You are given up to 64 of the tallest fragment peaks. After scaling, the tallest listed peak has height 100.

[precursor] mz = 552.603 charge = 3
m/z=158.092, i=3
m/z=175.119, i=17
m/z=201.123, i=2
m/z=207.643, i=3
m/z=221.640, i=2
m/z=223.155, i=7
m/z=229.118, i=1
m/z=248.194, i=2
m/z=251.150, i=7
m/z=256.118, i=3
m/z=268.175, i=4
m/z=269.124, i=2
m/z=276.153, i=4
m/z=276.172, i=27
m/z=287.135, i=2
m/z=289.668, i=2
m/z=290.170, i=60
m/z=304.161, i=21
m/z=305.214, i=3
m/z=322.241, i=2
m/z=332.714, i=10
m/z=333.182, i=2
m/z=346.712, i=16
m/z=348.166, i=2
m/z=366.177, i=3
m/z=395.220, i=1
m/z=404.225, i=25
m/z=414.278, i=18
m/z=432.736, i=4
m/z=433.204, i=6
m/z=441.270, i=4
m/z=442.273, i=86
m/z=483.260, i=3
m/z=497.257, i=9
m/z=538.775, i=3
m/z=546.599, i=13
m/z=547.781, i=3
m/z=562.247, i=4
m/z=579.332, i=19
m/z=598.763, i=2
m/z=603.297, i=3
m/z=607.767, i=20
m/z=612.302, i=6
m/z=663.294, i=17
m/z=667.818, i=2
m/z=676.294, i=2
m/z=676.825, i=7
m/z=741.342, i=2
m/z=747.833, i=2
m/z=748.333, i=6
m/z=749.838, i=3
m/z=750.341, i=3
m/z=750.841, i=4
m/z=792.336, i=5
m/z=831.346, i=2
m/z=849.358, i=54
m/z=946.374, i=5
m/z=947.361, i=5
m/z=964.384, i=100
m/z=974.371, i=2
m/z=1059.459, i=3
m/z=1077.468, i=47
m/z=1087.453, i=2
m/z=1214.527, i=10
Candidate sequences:
* [+304.2071]-HHLDGETEEER	0.99
Modified residues: a TMTpro tag on the N-terminus; Share of listed intensity explained: 87%; Bonds covered: 10 of 10; Source protein: Glutathione S-transferase Mu 1 (Gstm1, P10649); Organism: Mus musculus; Measured neutral mass: 1654.787 Da
Interpreted peaks: y1 at 175.119 | y2 at 304.161 | y3 at 433.204 | y4 at 562.247 | y5 at 663.294 | y6 at 792.336 | y7 at 849.358 | y8 at 964.384 | y9 at 1077.468 | y10 at 1214.527 | y10^2+ at 607.767 | b1 at 442.273 | b1^2+ at 221.640 | b2 at 579.332 | b2^2+ at 290.170 | b3^2+ at 346.712 | b4^2+ at 404.225 | b5^2+ at 432.736 | b6^2+ at 497.257 | b7^2+ at 547.781 | b8^2+ at 612.302 | b9^2+ at 676.825 | b10^2+ at 741.342 | y1-17 at 158.092 | y2-17 at 287.135 | y7-18 at 831.346 | y8-18 at 946.374 | y8-17 at 947.361 | y9-18 at 1059.459 | y10-18^2+ at 598.763 | b4-18^2+ at 395.220 | b7-18^2+ at 538.775 | b8-18^2+ at 603.297 | b9-18^2+ at 667.818 | a1 at 414.278 | parent-18^3+ at 546.599 | int(LD-28) at 201.123 | int(HL-28) at 223.155 | int(LD) at 229.118 | int(HL) at 251.150 | int(HLD) at 366.177 | cleaved tag at 305.214

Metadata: Sample origin: Mus musculus. Conditions of this sample: extract: streptavidin-enriched biotinylated proteins; fraction: fraction 1. Protein digestion was performed with trypsin. Tandem mass spectra were obtained by HCD.